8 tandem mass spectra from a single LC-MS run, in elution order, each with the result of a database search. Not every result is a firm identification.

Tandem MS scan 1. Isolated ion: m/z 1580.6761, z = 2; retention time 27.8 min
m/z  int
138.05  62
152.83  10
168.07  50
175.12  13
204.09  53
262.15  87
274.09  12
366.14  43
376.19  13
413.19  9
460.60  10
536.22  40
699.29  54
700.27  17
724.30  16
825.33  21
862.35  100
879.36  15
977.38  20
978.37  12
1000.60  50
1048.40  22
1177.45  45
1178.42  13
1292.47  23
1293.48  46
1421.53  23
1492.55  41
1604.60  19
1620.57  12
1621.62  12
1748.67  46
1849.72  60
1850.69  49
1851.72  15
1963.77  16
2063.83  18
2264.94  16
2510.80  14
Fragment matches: 175.12 (y1), 262.15 (y2), 376.19 (y3), 536.22 (y4), 699.29 (y5), 724.30 (b8), 825.33 (b9), 862.35 (y6), 879.36 (b10-NH3), 977.38 (y7), 1048.40 (y8), 1177.45 (y9), 1292.47 (y10), 1293.48 (y10 13C), 1421.53 (y11), 1492.55 (y12), 1748.67 (y15), 1849.72 (y16), 2063.83 (y18)
ID: FSGSSSGNTASLTITGAQAEDEADYYC(+57.02)NSR picked at isotope +1
Confidence: 99%
Elemental formula: C129H195N37O54S

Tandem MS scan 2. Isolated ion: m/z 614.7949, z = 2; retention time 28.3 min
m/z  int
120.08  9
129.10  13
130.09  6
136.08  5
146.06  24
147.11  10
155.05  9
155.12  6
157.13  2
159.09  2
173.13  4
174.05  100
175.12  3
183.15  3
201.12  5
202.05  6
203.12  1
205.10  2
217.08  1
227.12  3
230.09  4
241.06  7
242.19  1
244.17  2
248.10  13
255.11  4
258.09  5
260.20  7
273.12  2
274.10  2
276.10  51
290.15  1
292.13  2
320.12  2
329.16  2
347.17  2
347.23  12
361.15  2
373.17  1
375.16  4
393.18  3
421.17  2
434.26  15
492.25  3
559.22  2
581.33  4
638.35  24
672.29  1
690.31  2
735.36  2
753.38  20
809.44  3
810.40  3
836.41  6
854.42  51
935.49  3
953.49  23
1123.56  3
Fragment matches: 120.08 (imm F), 129.10 (y1-H2O), 130.09 (y1-NH3), 147.11 (y1), 159.09 (imm W), 173.13 (int(VT-CO)), 201.12 (int(VT)), 205.10 (int(GF)), 217.08 (int(TD)), 242.19 (y2-H2O), 248.10 (a2), 258.09 (b2-H2O), 260.20 (y2), 274.10 (int(TDG)), 276.10 (b2), 292.13 (int(GFS)), 320.12 (int(DGF)), 347.17 (a3), 347.23 (y3), 373.17 (int(VTDG)), 375.16 (b3), 421.17 (int(TDGF)), 434.26 (y4), 581.33 (y5), 638.35 (y6), 735.36 (y7-H2O), 753.38 (y7), 836.41 (y8-H2O), 854.42 (y8), 953.49 (y9)
ID: GW(+31.99)VTDGFSSLK
Confidence: 90%
Elemental formula: C55H81N13O19
Mass error: -1.6 ppm

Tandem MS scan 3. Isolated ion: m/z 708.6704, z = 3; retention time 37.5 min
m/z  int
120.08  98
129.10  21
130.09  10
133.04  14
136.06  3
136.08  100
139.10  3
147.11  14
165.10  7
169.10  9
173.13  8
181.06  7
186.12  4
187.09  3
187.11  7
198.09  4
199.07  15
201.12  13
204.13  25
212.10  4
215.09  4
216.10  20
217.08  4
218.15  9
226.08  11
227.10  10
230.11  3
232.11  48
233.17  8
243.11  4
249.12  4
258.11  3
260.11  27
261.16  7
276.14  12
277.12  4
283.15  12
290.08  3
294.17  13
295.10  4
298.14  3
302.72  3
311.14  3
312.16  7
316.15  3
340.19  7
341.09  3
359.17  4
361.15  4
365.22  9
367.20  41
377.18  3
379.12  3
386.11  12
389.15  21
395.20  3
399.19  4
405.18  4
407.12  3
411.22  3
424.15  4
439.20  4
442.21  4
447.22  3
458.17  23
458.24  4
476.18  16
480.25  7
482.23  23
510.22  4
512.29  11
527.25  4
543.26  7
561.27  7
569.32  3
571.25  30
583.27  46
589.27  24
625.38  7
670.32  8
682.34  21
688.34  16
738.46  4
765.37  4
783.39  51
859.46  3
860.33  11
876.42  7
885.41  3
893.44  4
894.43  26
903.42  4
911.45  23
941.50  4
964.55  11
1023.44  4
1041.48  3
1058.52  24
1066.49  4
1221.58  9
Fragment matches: 120.08 (imm F), 129.10 (y1-H2O), 130.09 (y1-NH3), 133.04 (a1), 136.08 (imm Y), 147.11 (y1), 173.13 (int(SL-CO)), 186.12 (y2-H2O), 187.11 (y2-NH3), 198.09 (int(SQ-H2O)), 199.07 (int(ES-H2O)), 201.12 (int(SL)), 204.13 (y2), 212.10 (int(QT-H2O)), 216.10 (int(SQ)), 217.08 (int(ES)), 230.11 (int(QT)), 232.11 (a2), 260.11 (b2), 276.14 (int(FQ)), 283.15 (int(YF-CO)), 298.14 (int(VES-H2O)), 311.14 (int(YF)), 316.15 (int(VES)), 359.17 (int(FQT-H2O)), 361.15 (a3), 367.20 (y3), 377.18 (int(FQT)), 389.15 (b3), 447.22 (y8-H2O^2), 458.17 (b4-H2O), 476.18 (b4), 482.23 (y4), 561.27 (a5), 571.25 (b5-H2O), 583.27 (y5), 589.27 (b5), 670.32 (b6-H2O), 682.34 (y6), 688.34 (b6), 765.37 (y7-H2O), 783.39 (y7), 885.41 (b8-H2O), 893.44 (y8-H2O), 894.43 (y8-NH3), 903.42 (b8), 911.45 (y8), 1041.48 (y9-NH3), 1058.52 (y9), 1066.49 (b9), 1221.58 (y10)
ID: C(+57.02)VESLVSQYFQTVTDYGK
Confidence: 99%
Elemental formula: C94H142N22O32S
Mass error: +0.6 ppm

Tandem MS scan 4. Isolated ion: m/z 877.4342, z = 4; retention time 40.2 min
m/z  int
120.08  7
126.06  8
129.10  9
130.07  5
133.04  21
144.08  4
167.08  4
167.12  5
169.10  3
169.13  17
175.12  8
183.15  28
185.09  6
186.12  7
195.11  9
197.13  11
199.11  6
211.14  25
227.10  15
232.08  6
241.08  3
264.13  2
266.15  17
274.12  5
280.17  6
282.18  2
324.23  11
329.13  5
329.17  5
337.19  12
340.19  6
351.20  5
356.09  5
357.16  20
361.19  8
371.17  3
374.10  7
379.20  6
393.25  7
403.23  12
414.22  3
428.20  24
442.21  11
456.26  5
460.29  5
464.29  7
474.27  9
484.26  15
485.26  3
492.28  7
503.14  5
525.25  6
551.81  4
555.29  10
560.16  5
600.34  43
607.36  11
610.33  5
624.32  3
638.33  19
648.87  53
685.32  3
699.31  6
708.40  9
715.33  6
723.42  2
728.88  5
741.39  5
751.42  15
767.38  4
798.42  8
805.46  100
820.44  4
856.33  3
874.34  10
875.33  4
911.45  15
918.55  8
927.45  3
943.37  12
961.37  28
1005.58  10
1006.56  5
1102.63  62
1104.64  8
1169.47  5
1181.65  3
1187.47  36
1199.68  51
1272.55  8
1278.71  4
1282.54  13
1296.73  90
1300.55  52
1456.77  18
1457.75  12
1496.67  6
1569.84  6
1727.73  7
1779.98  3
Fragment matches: 120.08 (imm F), 133.04 (imm C(cam)), 167.08 (int(SP-H2O)), 167.12 (int(PP-CO)), 169.10 (int(AP)), 169.13 (int(PV-CO)), 175.12 (y1), 183.15 (int(LP-CO)), 185.09 (int(SP)), 186.12 (y3-H2O^2), 195.11 (int(PP)), 197.13 (int(PV)), 199.11 (int(PT)), 211.14 (int(LP)), 227.10 (int(PE)), 232.08 (int(C(+57.02)A)), 274.12 (int(IC(+57.02))), 282.18 (int(API)), 324.23 (int(PII)), 329.13 (int(C(+57.02)AP)), 340.19 (int(PEL)), 356.09 (b3-H2O), 357.16 (int(PVC(+57.02))), 371.17 (int(WSP)), 374.10 (b3), 379.20 (int(PPPS)), 403.23 (y7^2), 428.20 (int(PVC(+57.02)A)), 442.21 (int(C(+57.02)API)), 460.29 (y4), 484.26 (int(PIIC(+57.02))), 492.28 (int(PPPSI)), 503.14 (b4), 525.25 (int(PVC(+57.02)AP)), 551.81 (y10^2), 560.16 (b5), 600.34 (y11^2), 607.36 (y5), 638.33 (int(PVC(+57.02)API)), 648.87 (y12^2), 699.31 (b12^2), 708.40 (y6), 728.88 (y13^2), 805.46 (y7), 856.33 (b7-H2O), 874.34 (b7), 918.55 (y8), 943.37 (b8-H2O), 961.37 (b8), 1005.58 (y9), 1102.63 (y10), 1169.47 (b10-H2O), 1187.47 (b10), 1199.68 (y11), 1282.54 (b11-H2O), 1296.73 (y12), 1300.55 (b11), 1456.77 (y13), 1496.67 (b13), 1569.84 (y14), 1779.98 (y16)
ID: C(+39.99)TEEGKWSPELPVC(+57.02)APIIC(+57.02)PPPSIPTFATLR
Confidence: 70%

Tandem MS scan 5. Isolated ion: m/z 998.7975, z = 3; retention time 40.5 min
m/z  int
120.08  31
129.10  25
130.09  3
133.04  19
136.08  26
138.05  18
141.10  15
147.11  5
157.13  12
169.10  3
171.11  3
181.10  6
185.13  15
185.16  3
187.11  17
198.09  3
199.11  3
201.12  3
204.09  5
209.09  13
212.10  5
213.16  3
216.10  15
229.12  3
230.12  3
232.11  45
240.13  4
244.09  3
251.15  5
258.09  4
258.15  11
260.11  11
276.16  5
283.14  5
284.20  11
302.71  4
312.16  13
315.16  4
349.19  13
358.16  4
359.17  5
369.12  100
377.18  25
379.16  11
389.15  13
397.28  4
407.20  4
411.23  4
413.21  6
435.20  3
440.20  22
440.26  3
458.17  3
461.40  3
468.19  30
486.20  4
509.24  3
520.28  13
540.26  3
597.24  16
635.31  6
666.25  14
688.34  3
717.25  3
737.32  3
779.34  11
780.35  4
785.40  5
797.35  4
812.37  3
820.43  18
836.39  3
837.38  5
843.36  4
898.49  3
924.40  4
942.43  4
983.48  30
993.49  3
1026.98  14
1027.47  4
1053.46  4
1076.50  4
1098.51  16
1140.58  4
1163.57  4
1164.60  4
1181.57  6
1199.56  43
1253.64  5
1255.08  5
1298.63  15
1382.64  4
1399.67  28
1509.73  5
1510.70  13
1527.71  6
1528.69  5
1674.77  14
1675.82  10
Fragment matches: 120.08 (imm F), 129.10 (y1-H2O), 130.09 (y1-NH3), 133.04 (imm C(cam)), 136.08 (imm Y), 147.11 (y1), 169.10 (int(VS-H2O)), 185.16 (int(LV-CO)), 187.11 (int(VS)), 198.09 (int(SQ-H2O)), 199.11 (a2), 201.12 (int(TV)), 209.09 (b2-H2O), 213.16 (int(LV)), 216.10 (int(SQ)), 229.12 (int(VE)), 232.11 (int(C(+57.02)V-CO)), 258.09 (int(PC(+57.02))), 258.15 (y2-H2O), 260.11 (int(C(+57.02)V)), 276.16 (y2), 315.16 (int(VSQ)), 349.19 (int(YGK)), 358.16 (int(ES(+27.99)L)), 359.17 (int(FQT-H2O)), 369.12 (b3-H2O), 377.18 (int(FQT)), 379.16 (int(SQY)), 389.15 (int(C(+57.02)VE)), 407.20 (y3), 468.19 (b4-H2O), 486.20 (b4), 520.28 (y4), 597.24 (b5-H2O), 635.31 (y5), 820.43 (y7), 843.36 (b7), 924.40 (b8-H2O), 942.43 (b8), 983.48 (y8), 1026.98 (y17^2), 1076.50 (y18^2), 1098.51 (y9), 1181.57 (y10-H2O), 1199.56 (y10), 1255.08 (y21^2), 1298.63 (y11), 1382.64 (y12-NH3), 1399.67 (y12), 1509.73 (y13-H2O), 1510.70 (y13-NH3), 1527.71 (y13), 1674.77 (y14)
ID: EPC(+57.02)VES(+27.99)LVSQYFQTVTDYGKDLMEK
Confidence: 85%
Elemental formula: C131H200N30O46S2
Mass error: +1.1 ppm

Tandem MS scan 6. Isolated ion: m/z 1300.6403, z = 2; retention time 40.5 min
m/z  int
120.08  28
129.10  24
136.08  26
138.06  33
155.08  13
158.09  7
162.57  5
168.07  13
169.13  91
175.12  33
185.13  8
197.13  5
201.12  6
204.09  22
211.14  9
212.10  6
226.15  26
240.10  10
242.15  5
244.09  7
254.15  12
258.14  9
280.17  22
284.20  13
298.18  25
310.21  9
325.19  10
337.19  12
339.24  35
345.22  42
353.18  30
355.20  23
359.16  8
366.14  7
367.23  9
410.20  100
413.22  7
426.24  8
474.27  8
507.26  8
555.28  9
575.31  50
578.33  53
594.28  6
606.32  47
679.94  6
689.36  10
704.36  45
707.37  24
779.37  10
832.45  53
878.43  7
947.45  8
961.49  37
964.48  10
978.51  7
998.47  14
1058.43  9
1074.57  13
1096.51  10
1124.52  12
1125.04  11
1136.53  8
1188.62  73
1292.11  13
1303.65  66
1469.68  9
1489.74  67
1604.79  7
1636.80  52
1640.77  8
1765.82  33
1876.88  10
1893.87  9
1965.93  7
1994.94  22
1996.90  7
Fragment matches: 120.08 (imm F), 155.08 (int(GP)), 158.09 (y1-NH3), 169.13 (int(PV-CO)), 175.12 (y1), 197.13 (int(PV)), 201.12 (int(VT)), 212.10 (a2), 240.10 (b2), 242.15 (int(QL)), 254.15 (int(GPV)), 258.14 (int(EK)), 280.17 (int(PVT-H2O)), 298.18 (int(PVT)), 325.19 (a3), 345.22 (y3), 353.18 (b3), 355.20 (int(GPVT)), 359.16 (int(TQE)), 367.23 (int(LGPV)), 410.20 (b4), 426.24 (int(PVTQ)), 474.27 (y4), 507.26 (b5), 555.28 (int(PVTQE)), 575.31 (y5), 578.33 (a6), 606.32 (b6), 689.36 (b7-H2O), 704.36 (y6), 707.37 (b7), 832.45 (y7), 947.45 (y15^2), 961.49 (y8), 964.48 (b9), 1074.57 (y9), 1188.62 (y10), 1292.11 (precursor-NH3^2), 1303.65 (y11), 1489.74 (y12), 1636.80 (y13), 1765.82 (y14), 1876.88 (y15-NH3), 1893.87 (y15), 1994.94 (y16)
ID: (-18.01)-EQLGPVTQEFWDNLEKETEGLR
Confidence: 75%

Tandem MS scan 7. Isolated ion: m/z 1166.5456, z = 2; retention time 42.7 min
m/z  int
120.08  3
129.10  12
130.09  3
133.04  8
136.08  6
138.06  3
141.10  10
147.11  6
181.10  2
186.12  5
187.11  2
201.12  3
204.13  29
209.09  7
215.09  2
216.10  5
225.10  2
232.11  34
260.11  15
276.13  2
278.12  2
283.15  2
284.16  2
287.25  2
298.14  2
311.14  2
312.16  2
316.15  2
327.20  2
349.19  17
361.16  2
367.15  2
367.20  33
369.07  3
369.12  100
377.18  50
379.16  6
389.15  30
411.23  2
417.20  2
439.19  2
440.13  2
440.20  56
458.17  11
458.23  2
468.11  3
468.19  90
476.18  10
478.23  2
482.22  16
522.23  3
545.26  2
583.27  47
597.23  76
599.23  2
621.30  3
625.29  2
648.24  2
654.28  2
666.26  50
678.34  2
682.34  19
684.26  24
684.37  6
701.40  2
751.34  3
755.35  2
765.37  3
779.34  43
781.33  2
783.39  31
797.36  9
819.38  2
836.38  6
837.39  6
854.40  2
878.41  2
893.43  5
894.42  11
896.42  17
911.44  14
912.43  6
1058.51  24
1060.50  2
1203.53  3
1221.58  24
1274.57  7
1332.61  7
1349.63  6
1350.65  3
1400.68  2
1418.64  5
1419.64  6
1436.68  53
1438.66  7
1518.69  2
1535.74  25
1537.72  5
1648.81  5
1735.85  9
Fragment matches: 120.08 (imm F), 129.10 (y1-H2O), 130.09 (y1-NH3), 133.04 (imm C(cam)), 136.08 (imm Y), 147.11 (y1), 181.10 (a2), 186.12 (y2-H2O), 187.11 (y2-NH3), 201.12 (int(SL)), 204.13 (y2), 209.09 (b2), 216.10 (int(SQ)), 232.11 (int(C(+57.02)V-CO)), 260.11 (int(C(+57.02)V)), 276.13 (int(FQ)), 298.14 (int(VES-H2O)), 311.14 (int(YF)), 316.15 (int(VES)), 349.19 (y3-H2O), 367.20 (y3), 369.12 (b3), 377.18 (int(FQT)), 379.16 (int(SQY)), 389.15 (int(C(+57.02)VE)), 417.20 (int(TVTD)), 439.19 (int(QYF)), 440.20 (a4), 468.19 (b4), 476.18 (int(C(+57.02)VES)), 482.22 (y4), 583.27 (y5), 597.23 (b5), 666.26 (b6-H2O), 682.34 (y6), 684.26 (b6), 765.37 (y7-H2O), 779.34 (b7-H2O), 783.39 (y7), 797.36 (b7), 878.41 (b8-H2O), 893.43 (y8-H2O), 894.42 (y8-NH3), 896.42 (b8), 911.44 (y8), 1058.51 (y9), 1221.58 (y10), 1274.57 (b11), 1332.61 (y11-NH3), 1349.63 (y11), 1419.64 (y12-NH3), 1436.68 (y12), 1535.74 (y13), 1648.81 (y14), 1735.85 (y15)
ID: (-18.01)-EPC(+57.02)VESLVSQYFQTVTDYGK
Confidence: 75%

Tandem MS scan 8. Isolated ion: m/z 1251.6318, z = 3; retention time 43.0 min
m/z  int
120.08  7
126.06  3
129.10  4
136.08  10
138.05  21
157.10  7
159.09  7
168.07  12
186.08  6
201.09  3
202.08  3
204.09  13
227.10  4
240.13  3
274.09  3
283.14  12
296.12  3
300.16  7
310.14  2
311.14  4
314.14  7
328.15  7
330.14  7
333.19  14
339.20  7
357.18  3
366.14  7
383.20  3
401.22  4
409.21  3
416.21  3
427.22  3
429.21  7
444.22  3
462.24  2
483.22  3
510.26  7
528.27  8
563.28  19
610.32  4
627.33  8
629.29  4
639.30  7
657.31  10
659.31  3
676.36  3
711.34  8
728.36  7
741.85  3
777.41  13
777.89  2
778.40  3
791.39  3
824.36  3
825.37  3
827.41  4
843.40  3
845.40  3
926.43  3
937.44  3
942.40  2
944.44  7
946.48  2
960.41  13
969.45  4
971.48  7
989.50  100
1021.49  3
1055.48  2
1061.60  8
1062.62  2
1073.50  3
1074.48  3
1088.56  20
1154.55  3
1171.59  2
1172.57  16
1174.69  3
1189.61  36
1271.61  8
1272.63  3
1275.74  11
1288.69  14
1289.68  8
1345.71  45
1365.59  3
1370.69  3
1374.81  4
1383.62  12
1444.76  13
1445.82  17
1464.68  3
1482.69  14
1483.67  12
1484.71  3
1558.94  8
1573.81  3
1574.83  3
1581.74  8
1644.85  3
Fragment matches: 120.08 (imm F), 129.10 (y1-H2O), 136.08 (imm Y), 157.10 (int(GV)), 159.09 (imm W), 201.09 (int(AE)), 202.08 (int(NS)), 227.10 (int(PE)), 283.14 (a2), 300.16 (int(VAE)), 311.14 (b2), 330.14 (int(NSAG)), 333.19 (y2), 357.18 (int(GVAE)), 401.22 (int(TWI)), 427.22 (int(PDTI)), 444.22 (y3-H2O), 462.24 (y3), 563.28 (y4), 657.31 (int(PDTITE)), 676.36 (y5), 777.41 (y6), 778.40 (y14-H2O^2), 824.36 (b6), 937.44 (b7), 971.48 (y8-H2O), 989.50 (y8), 1088.56 (y9), 1171.59 (y10-H2O), 1172.57 (y10-NH3), 1189.61 (y10), 1288.69 (y11), 1345.71 (y12), 1365.59 (b10-H2O), 1383.62 (b10), 1444.76 (y13), 1464.68 (b11-H2O), 1482.69 (b11), 1573.81 (y14), 1581.74 (b12), 1644.85 (y15)
ID: YFPETWIW(+31.99)DLVVVNSAGVAEVGVTVPDTITEWK
Confidence: 85%
Elemental formula: C176H258N38O53
Mass error: +2.0 ppm

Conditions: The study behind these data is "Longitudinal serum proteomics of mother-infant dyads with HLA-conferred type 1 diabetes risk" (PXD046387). Source organism: Homo sapiens. Sample conditions: material: serum; clinical group: HLA-conferred type 1 diabetes risk. The peptides come from proteins digested with trypsin. Setup: Q Exactive HF, HCD.